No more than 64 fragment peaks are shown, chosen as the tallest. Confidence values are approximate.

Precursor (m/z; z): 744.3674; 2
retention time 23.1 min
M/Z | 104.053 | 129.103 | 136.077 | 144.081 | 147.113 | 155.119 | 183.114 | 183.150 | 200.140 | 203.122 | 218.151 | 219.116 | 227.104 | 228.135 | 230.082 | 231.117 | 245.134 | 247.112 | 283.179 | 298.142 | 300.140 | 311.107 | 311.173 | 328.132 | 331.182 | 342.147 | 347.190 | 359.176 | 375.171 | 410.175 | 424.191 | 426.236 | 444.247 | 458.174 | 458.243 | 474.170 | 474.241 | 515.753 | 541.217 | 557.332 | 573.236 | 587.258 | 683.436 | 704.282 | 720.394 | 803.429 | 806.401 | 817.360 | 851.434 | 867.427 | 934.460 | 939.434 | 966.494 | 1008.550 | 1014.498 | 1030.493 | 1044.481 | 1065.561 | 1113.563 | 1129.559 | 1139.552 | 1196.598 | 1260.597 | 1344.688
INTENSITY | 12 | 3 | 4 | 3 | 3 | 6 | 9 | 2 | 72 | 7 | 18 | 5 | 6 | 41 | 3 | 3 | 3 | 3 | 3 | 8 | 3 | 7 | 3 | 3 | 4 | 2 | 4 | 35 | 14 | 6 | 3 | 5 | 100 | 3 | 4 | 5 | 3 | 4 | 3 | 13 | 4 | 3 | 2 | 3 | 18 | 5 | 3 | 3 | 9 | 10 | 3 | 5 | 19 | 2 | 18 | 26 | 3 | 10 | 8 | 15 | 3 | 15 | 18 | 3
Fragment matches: 104.053 [imm(M)] | 129.103 [y1-H2O] | 136.077 [imm(Y)] | 147.113 [y1] | 200.140 [a2] | 203.122 [internal MV-CO] | 218.151 [y2] | 227.104 [internal PE] | 228.135 [b2] | 231.117 [internal MV] | 245.134 [internal LM] | 298.142 [internal PEA] | 311.107 [internal YM[+15.9949]] | 331.182 [a3] | 342.147 [b3-NH3] | 347.190 [y3] | 359.176 [b3] | 410.175 [internal VYM[+15.9949]] | 424.191 [internal M[+15.9949]YL] | 426.236 [y4-H2O] | 444.247 [y4] | 458.243 [b4] | 474.170 [internal YM[+15.9949]Y] | 515.753 [y8(2+)] | 541.217 [internal MVYM[+15.9949]] | 557.332 [y5] | 573.236 [internal VYM[+15.9949]Y] | 587.258 [internal YM[+15.9949]YL] | 720.394 [y6] | 803.429 [y7-CH4SO] | 867.427 [y7] | 966.494 [y8-CH4SO] | 1030.493 [y8] | 1044.481 [b8] | 1065.561 [y9-CH4SO] | 1129.559 [y9] | 1196.598 [y10-CH4SO] | 1260.597 [y10]
Sequences that fit:
#1 NLMVYM[+15.9949]YLPEAK (99%)
PTMs: oxidation on M6
Mass error: +0.2 ppm
Bond coverage: 10 of 11
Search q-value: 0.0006
Precursor neutral mass: 1486.720 Da

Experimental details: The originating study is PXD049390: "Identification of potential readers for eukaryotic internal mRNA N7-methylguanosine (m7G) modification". Sample source (organism): Homo sapiens. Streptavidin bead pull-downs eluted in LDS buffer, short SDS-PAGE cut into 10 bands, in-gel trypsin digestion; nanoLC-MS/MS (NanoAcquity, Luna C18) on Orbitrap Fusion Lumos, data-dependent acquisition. Conditions of this sample: strain: HepG2; material: cell lysate; extract: biotinylated RNA probe streptavidin pull-down; fraction: gel band 02. Proteins were subjected to digestion with trypsin. Instrument = Orbitrap Fusion Lumos.